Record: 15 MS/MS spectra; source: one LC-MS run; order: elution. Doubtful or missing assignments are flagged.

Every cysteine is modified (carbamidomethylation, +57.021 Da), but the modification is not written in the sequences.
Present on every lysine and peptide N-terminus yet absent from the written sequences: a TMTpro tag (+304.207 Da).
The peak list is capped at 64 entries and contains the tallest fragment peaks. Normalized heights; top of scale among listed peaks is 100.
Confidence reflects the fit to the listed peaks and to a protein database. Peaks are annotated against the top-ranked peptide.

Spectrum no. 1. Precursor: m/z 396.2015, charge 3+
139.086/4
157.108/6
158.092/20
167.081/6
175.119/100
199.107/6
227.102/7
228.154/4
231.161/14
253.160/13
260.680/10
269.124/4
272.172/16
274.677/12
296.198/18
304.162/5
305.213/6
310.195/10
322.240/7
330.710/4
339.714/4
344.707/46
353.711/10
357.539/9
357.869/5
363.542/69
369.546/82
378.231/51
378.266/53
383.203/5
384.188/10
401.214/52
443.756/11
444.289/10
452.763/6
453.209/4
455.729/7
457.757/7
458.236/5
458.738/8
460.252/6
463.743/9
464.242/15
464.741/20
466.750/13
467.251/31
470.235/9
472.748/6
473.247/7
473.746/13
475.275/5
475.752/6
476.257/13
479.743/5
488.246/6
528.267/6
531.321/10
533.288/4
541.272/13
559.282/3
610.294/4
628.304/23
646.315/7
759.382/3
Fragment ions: {"175.12": "y1", "363.54": "precursor-H3PO4+++", "401.21": "y3", "344.71": "b4-H3PO4++", "628.30": "y6-H3PO4", "158.09": "y1-NH3", "231.16": "b1++", "541.27": "y5-H3PO4", "274.68": "b2++", "310.20": "b3++", "531.32": "b2-NH3", "384.19": "y3-NH3", "470.24": "y4-H3PO4", "227.10": "PE internal", "457.76": "b6-H3PO4++", "305.21": "tag ion", "157.11": "y1-H2O", "199.11": "PE-CO internal", "304.16": "y2", "383.20": "y3-H2O"}
Peptide call: RSAS(+79.97)PER
Probability: 99%
Matched intensity: 45%; Bond coverage: 6 of 6; Protein: Serine/arginine-rich splicing factor 7 (SRSF7, Q16629)

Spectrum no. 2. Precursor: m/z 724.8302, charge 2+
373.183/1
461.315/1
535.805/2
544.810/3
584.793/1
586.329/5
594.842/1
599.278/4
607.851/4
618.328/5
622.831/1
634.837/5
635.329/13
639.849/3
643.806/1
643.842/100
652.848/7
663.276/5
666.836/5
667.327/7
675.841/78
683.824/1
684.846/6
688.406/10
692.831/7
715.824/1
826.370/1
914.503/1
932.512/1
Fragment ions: {"675.84": "precursor-H3PO4++", "688.41": "b4-H3PO4", "692.83": "precursor-CH4SO++", "663.28": "y5", "599.28": "y5-CH4SO", "535.81": "b7-H3PO4++", "461.32": "b1", "373.18": "y3-CH4SO", "715.82": "precursor-H2O++", "584.79": "b7++", "914.50": "b6-H3PO4"}
Peptide call: RSAS(+79.97)PERM(+15.99)D
Probability: 75%
Other candidates: RS(+79.97)ASPERM(+15.99)D - 20%
The fragments leave the site open.
Protein: Serine/arginine-rich splicing factor 7 (SRSF7, Q16629)

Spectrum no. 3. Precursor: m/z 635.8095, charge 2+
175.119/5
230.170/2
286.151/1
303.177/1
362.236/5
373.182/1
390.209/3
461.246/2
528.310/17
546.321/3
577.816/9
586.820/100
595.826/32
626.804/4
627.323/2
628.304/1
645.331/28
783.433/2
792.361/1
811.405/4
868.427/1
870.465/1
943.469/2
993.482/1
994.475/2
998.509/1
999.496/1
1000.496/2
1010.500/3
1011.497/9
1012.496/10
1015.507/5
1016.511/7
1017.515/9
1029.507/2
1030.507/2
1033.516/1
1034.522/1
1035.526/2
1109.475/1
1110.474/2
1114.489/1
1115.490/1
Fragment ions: {"586.82": "precursor-H3PO4++", "645.33": "y6", "528.31": "b3-H3PO4", "175.12": "y1", "362.24": "b1", "811.41": "y8-H3PO4", "626.80": "precursor-H2O++", "390.21": "y3", "461.25": "y4", "783.43": "b6-H3PO4", "627.32": "y6-H2O", "628.30": "y6-NH3", "303.18": "y2", "373.18": "y3-NH3", "870.47": "b7-H3PO4", "286.15": "y2-NH3", "792.36": "b5-H2O"}
Peptide call: GPS(+79.97)PSASQR
Probability: 99%
Matched intensity: 61%; Bond coverage: 6 of 8; Protein: Structure-specific endonuclease subunit SLX4 (SLX4, Q8IY92)

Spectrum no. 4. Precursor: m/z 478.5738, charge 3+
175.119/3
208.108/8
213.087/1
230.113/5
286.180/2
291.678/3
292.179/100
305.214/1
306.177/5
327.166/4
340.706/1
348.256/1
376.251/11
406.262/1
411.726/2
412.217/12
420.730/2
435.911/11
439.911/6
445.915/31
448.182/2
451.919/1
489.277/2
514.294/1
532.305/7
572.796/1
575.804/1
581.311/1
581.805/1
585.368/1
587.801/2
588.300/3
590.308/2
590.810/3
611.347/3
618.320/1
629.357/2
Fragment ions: {"445.92": "precursor-H3PO4+++", "175.12": "y1", "489.28": "y4", "618.32": "y5", "581.31": "b8-H3PO4++", "305.21": "tag ion", "406.26": "b1"}
Peptide call: TS(+79.97)SRESLNR
Probability: 50%
Other candidates: TSS(+79.97)RESLNR - 40%
The fragments leave the site open.
Protein: Golgin subfamily A member 4 (GOLGA4, Q13439)

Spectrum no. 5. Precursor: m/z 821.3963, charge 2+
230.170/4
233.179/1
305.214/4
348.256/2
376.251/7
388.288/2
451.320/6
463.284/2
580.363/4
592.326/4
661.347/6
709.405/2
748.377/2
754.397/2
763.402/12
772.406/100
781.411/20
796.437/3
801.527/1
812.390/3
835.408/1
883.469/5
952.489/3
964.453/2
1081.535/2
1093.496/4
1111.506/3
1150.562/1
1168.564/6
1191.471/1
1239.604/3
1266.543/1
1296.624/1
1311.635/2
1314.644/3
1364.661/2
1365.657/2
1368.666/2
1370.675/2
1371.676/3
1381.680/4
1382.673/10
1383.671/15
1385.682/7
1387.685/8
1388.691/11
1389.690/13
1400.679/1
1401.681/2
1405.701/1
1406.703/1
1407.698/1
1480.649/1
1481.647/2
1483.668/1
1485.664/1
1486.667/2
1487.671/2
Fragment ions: {"772.41": "precursor-H3PO4++", "376.25": "b1", "451.32": "y1", "661.35": "b4-H3PO4", "1168.56": "y8-H3PO4", "883.47": "y5", "305.21": "tag ion", "592.33": "b3", "1093.50": "b8-H3PO4", "580.36": "y2", "812.39": "precursor-H2O++", "952.49": "y6-H3PO4", "796.44": "y4", "964.45": "b7-H3PO4", "709.41": "y3", "348.26": "a1", "463.28": "b2", "748.38": "b5-H3PO4", "1081.54": "y7-H3PO4", "1191.47": "b8", "1266.54": "y8", "835.41": "b6-H3PO4"}
Peptide call: ASES(+79.97)SSEEK
Probability: 98%
Matched intensity: 53%; Bond coverage: 8 of 8; Protein: Protein SON (SON, P18583)

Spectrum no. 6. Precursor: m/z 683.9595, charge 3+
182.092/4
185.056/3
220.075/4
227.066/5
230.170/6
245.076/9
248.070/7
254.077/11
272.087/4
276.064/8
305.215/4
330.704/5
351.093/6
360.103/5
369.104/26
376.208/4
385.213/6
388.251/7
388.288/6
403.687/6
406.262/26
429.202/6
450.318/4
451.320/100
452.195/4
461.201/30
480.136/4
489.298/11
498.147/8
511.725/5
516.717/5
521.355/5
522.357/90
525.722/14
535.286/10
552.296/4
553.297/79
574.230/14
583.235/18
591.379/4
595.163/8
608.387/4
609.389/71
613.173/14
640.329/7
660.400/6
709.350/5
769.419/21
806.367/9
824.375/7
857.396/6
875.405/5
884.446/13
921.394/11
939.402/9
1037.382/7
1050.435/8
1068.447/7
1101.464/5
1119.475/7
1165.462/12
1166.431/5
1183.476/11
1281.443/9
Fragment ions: {"451.32": "y1", "522.36": "y2", "553.30": "b2", "609.39": "y3", "406.26": "b1", "769.42": "y4", "884.45": "y5", "1183.48": "b8-H3PO4", "489.30": "b2-CH4SO", "535.29": "b2-H2O", "1281.44": "b8", "939.40": "b6-H3PO4", "245.08": "DE internal", "276.06": "DC internal", "1068.45": "b7-H3PO4", "1037.38": "b6", "640.33": "b3", "248.07": "CS internal", "824.38": "b5-H3PO4", "385.21": "y4++", "360.10": "DDE internal", "1166.43": "b7", "227.07": "DE-H2O internal", "709.35": "b4-H3PO4", "591.38": "y3-H2O", "376.21": "y4-H2O++", "305.22": "tag ion", "220.08": "CS-CO internal"}
Peptide call: TM(+15.99)SS(+79.97)DDEDCSAK
Probability: 95%
Matched intensity: 65%; Bond coverage: 9 of 11; Protein: Integrator complex subunit 10 (INTS10, Q9NVR2)

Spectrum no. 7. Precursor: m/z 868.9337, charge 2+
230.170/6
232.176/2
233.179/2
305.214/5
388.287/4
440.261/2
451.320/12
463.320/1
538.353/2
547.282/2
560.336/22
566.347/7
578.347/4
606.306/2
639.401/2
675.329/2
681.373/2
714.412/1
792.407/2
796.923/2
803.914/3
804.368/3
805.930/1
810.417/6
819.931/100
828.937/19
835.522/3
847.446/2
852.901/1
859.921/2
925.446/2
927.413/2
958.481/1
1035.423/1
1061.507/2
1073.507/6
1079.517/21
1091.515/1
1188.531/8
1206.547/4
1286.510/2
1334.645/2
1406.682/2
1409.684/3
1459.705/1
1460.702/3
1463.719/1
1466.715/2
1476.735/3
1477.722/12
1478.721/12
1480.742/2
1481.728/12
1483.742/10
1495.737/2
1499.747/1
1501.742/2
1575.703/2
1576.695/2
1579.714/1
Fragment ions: {"451.32": "y1", "305.21": "tag ion", "835.52": "y5", "804.37": "b5-H3PO4", "859.92": "precursor-H2O++", "606.31": "b3", "538.35": "y2", "675.33": "b4-H3PO4", "639.40": "y3"}
Peptide call: GEDS(+79.97)EPVTSK
Probability: 99%
Matched intensity: 9%; Bond coverage: 5 of 9; Protein: Protein enabled homolog (ENAH, Q8N8S7)

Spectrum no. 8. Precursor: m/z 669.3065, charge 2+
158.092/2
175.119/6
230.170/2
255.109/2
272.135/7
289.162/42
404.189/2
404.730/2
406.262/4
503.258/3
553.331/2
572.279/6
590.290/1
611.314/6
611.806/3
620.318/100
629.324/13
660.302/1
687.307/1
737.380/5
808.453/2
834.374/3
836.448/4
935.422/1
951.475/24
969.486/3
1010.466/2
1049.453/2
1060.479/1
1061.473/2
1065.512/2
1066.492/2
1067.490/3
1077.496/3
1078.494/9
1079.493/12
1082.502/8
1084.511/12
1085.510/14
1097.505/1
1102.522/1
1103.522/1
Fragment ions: {"620.32": "precursor-H3PO4++", "289.16": "y2", "951.48": "b6-H3PO4", "272.14": "y2-NH3", "572.28": "y5-H3PO4", "175.12": "y1", "737.38": "b4-H3PO4", "406.26": "b1", "836.45": "b5-H3PO4", "503.26": "y4", "834.37": "y7-H3PO4", "553.33": "b2", "404.19": "y3", "1065.51": "b7-H3PO4", "1049.45": "b6", "158.09": "y1-NH3", "660.30": "precursor-H2O++", "687.31": "y6-H3PO4"}
Peptide call: TFDS(+79.97)VDNR
Probability: 99%
Matched intensity: 67%; Bond coverage: 6 of 7; Protein: Protein capicua homolog (CIC, Q96RK0)

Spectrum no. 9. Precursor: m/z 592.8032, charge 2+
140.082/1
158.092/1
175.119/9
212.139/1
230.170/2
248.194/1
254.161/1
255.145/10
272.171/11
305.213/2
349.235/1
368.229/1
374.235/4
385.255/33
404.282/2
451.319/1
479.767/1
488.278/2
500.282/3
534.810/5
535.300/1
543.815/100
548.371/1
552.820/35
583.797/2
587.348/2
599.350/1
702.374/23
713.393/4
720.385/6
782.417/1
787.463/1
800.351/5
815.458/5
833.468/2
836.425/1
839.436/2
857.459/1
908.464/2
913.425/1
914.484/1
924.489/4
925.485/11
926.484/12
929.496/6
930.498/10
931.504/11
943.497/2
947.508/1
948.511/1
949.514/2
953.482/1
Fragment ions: {"543.82": "precursor-H3PO4++", "385.26": "y3", "702.37": "b4-H3PO4", "272.17": "y2", "255.15": "y2-NH3", "175.12": "y1", "800.35": "b4", "815.46": "b5-H3PO4", "713.39": "y6", "500.28": "y4", "488.28": "b2-H3PO4", "583.80": "precursor-H2O++", "587.35": "b3-H3PO4", "305.21": "tag ion", "158.09": "y1-NH3", "913.43": "b5", "368.23": "y3-NH3", "254.16": "y2-H2O", "599.35": "y5"}
Peptide call: S(+79.97)NVDIPR
Probability: 99%
Matched intensity: 61%; Bond coverage: 6 of 6; Protein: Membrane-associated phosphatidylinositol transfer protein 2 (PITPNM2, Q9BZ72)

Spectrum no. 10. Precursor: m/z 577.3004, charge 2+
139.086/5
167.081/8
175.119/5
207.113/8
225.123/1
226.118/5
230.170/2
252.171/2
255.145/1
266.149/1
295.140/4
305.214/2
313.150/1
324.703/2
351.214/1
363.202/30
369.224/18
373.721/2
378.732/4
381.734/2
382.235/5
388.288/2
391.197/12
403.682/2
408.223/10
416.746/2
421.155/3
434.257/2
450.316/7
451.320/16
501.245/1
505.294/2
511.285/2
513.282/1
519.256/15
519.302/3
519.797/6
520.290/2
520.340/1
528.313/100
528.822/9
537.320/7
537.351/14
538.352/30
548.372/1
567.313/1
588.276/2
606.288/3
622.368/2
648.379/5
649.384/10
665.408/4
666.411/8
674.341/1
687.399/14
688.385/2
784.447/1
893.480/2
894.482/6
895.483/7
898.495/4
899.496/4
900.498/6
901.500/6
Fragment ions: {"528.31": "precursor-H3PO4++", "369.22": "y3", "687.40": "b4-H3PO4", "175.12": "y1", "434.26": "b1", "505.29": "b2", "305.21": "tag ion", "622.37": "y6-H3PO4", "255.15": "y2-NH3", "784.45": "b5-H3PO4", "351.21": "y3-H2O"}
Peptide call: EALS(+79.97)PPR
Probability: 95%
Matched intensity: 33%; Bond coverage: 4 of 6; Protein: Methyl-CpG-binding domain protein 4 (MBD4, O95243)

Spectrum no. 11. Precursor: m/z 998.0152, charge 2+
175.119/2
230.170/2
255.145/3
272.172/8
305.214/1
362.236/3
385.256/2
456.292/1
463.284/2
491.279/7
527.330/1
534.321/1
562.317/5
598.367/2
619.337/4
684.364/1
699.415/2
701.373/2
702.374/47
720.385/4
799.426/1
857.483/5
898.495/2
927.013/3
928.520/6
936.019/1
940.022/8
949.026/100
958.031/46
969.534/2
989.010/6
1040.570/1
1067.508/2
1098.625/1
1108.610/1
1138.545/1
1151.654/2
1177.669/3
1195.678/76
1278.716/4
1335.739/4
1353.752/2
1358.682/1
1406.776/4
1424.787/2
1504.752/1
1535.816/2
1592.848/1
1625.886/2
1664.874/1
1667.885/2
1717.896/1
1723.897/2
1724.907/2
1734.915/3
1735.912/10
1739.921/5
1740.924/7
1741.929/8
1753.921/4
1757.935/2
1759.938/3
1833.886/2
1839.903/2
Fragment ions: {"949.03": "precursor-H3PO4++", "1195.68": "y13", "702.37": "b5-H3PO4", "272.17": "y2", "491.28": "b2", "928.52": "y10", "989.01": "precursor-H2O++", "857.48": "y9", "562.32": "b3", "619.34": "b4", "1406.78": "y16-H3PO4", "1335.74": "y15-H3PO4", "1278.72": "y14-H3PO4", "362.24": "b1", "255.15": "y2-NH3", "1177.67": "y13-H2O", "175.12": "y1", "898.50": "b7-H3PO4", "1067.51": "b8", "463.28": "a2", "969.53": "b8-H3PO4", "598.37": "y6", "1535.82": "y17-H3PO4", "1625.89": "b16-H3PO4", "385.26": "y3", "699.42": "y7", "1504.75": "y16", "305.21": "tag ion", "456.29": "y4", "1358.68": "y14-H2O", "1098.63": "y12", "1040.57": "b9-H3PO4", "527.33": "y5", "534.32": "a3", "799.43": "b6-H3PO4", "1138.55": "b9"}
Peptide call: GEAGT(+79.97)PVAAGTTAAAIPR
Probability: 99%
Matched intensity: 71%; Bond coverage: 15 of 17; Protein: Numb-like protein (NUMBL, Q9Y6R0)

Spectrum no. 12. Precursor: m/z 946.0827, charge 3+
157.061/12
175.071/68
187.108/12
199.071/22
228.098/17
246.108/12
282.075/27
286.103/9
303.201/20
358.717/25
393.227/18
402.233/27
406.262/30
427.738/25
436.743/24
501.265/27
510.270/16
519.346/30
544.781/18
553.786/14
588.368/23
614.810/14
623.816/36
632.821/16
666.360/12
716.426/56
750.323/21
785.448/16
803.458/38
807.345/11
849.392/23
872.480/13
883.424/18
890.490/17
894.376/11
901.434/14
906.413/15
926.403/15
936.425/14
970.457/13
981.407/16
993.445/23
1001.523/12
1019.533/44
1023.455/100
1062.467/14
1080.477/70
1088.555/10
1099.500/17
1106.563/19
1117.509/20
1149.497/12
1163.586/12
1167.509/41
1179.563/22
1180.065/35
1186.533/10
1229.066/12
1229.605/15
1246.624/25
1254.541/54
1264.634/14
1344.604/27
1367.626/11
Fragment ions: {"716.43": "b4-H3PO4", "1019.53": "b7-H3PO4", "803.46": "b5-H3PO4", "519.35": "b2", "406.26": "b1", "1344.60": "b10-H2O", "588.37": "b3-H3PO4", "1117.51": "b7", "1106.56": "b8-H3PO4", "883.42": "b5-H2O", "228.10": "SGT-H2O internal", "890.49": "b6-H3PO4", "1099.50": "b7-H2O", "1264.63": "b10-H3PO4", "901.43": "b5", "970.46": "b6-H2O", "1163.59": "b9-H3PO4", "246.11": "SGT internal", "1186.53": "b8-H2O"}
Peptide call: TLS(+79.97)QSSESGTLSSGPPGHTM(+15.99)EVSC
Probability: 90%
Matched intensity: 29%; Bond coverage: 4 of 23; Protein: Protein NDRG2 (NDRG2, Q9UN36)

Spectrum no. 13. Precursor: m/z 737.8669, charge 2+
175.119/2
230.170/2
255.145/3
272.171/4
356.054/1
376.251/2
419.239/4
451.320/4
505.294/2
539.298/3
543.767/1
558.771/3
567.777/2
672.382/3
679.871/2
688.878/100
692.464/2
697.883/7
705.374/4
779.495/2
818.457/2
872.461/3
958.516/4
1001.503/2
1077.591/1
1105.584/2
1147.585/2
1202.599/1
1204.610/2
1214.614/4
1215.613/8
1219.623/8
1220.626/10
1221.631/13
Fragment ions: {"688.88": "precursor-H3PO4++", "705.37": "b4", "272.17": "y2", "958.52": "b7-H3PO4", "419.24": "y3", "672.38": "y6-H3PO4", "872.46": "y8-H3PO4", "255.15": "y2-NH3", "1105.58": "b8-H3PO4", "376.25": "b1", "505.29": "b2", "175.12": "y1", "818.46": "b5", "1001.50": "y9-H3PO4"}
Peptide call: AEAELGT(+79.97)FPR
Probability: 99%
Matched intensity: 64%; Bond coverage: 7 of 9; Protein: Biogenesis of lysosome-related organelles complex 1 subunit 4 (BLOC1S4, Q9NUP1)

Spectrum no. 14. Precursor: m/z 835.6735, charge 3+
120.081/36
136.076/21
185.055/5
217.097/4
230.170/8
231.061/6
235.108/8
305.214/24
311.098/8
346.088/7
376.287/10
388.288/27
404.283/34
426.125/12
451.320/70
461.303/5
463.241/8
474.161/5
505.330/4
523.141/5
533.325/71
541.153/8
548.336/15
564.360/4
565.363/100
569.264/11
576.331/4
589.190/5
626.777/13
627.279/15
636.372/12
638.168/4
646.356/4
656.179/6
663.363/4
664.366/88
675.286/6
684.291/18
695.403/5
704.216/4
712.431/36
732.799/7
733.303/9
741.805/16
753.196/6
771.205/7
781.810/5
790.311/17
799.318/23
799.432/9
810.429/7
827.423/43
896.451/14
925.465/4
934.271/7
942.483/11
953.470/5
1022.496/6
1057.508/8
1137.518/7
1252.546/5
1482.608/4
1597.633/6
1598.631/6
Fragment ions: {"565.36": "y2", "664.37": "b3", "533.33": "b2", "451.32": "y1", "827.42": "b4", "712.43": "y3", "120.08": "imm F", "404.28": "b1", "305.21": "tag ion", "136.08": "imm Y", "548.34": "y2-NH3", "896.45": "b5-H3PO4", "636.37": "a3", "942.48": "y5", "376.29": "a1", "799.43": "a4", "1057.51": "y6", "346.09": "DDD internal", "810.43": "y4-NH3", "231.06": "DD internal", "695.40": "y3-NH3", "953.47": "b6-H3PO4", "505.33": "a2", "646.36": "b3-H2O", "925.47": "y5-NH3"}
Peptide call: VEMYS(+79.97)GS(+79.97)DDDDDFNK
Probability: 99%
Matched intensity: 66%; Bond coverage: 9 of 14; Protein: Eukaryotic translation initiation factor 5B (EIF5B, O60841)

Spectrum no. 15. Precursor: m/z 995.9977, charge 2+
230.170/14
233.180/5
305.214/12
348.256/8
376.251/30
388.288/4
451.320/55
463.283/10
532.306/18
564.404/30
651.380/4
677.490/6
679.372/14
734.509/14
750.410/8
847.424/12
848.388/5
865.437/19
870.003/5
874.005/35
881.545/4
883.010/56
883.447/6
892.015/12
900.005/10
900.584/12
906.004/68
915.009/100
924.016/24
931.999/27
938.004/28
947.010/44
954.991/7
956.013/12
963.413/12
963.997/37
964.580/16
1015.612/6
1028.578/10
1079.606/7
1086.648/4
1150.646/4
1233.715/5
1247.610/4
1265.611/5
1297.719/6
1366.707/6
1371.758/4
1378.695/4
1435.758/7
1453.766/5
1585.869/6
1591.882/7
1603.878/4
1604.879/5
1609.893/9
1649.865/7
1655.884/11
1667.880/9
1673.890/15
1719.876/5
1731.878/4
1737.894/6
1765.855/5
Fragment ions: {"451.32": "y1", "947.01": "precursor-H3PO4++", "964.00": "precursor-CH4SO++", "564.40": "y2", "376.25": "b1", "865.44": "b6-H3PO4", "532.31": "b3-H3PO4", "964.58": "y6-CH4SO", "679.37": "b4-H3PO4", "734.51": "y4", "305.21": "tag ion", "963.41": "b6", "463.28": "b2", "1028.58": "y6", "750.41": "b5-H3PO4", "348.26": "a1", "1079.61": "y7-CH4SO", "1297.72": "y9-CH4SO", "677.49": "y3", "848.39": "b5", "1150.65": "y8-CH4SO", "881.55": "y5"}
Peptide call: ASS(+79.97)FADM(+15.99)M(+15.99)GILK
Probability: 98%
Matched intensity: 39%; Bond coverage: 9 of 11; Protein: Mitochondrial fission regulator 1-like (MTFR1L, Q9H019)

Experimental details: Species sampled: Homo sapiens. Experimental condition: run type: fraction series; extract: Fe-NTA phosphopeptide enrichment; fraction: 19. Peptides were produced with trypsin as the protease. Fragmentation was carried out by HCD, with Orbitrap Ascend as the instrument.